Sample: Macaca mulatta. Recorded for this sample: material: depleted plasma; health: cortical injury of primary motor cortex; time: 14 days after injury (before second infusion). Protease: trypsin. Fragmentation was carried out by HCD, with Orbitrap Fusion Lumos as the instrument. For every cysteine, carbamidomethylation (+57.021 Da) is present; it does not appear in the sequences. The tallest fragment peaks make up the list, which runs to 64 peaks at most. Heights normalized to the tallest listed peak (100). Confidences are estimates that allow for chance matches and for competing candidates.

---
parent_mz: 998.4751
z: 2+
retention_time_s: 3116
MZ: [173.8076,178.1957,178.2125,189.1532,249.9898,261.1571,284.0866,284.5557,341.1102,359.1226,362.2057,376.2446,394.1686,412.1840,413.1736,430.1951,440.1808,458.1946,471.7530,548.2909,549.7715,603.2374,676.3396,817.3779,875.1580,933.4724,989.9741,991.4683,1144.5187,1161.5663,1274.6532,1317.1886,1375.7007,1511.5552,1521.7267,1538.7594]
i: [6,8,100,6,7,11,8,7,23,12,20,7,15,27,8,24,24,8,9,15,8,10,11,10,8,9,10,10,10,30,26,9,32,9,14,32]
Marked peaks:
y2 +NK: 261.1571
y3 +T: 362.2057
y4 +W: 548.2909
y5 +Q: 676.3396
y7 +EK: 933.4724
y9 +NN: 1161.5663
y10 +L: 1274.6532
y11 +T: 1375.7007
y12 +Y: 1538.7594
b4: 359.1226
b5 +V: 458.1946
y9-NH3: 1144.5187
y12-NH3: 1521.7267
b3-H2O: 284.0866
b4-H2O: 341.1102
b5-H2O: 440.1808
b6-H2O: 603.2374
b8-H2O: 817.3779
a5: 430.1951
prec-NH3^2+: 989.9741
ID: EGDGVYTLNNEKQWTNK
Assignment confidence: 99%
Close rivals: none in contention
Elemental formula: C86H130N24O31 | Theoretical neutral mass: 1994.9334 Da | Mass error: +1.1 ppm | Intensity explained: 58% | Bond coverage: 10 of 16 | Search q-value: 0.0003 | Observed mass: 1994.936 Da | Cleavage: one end was not made by the enzyme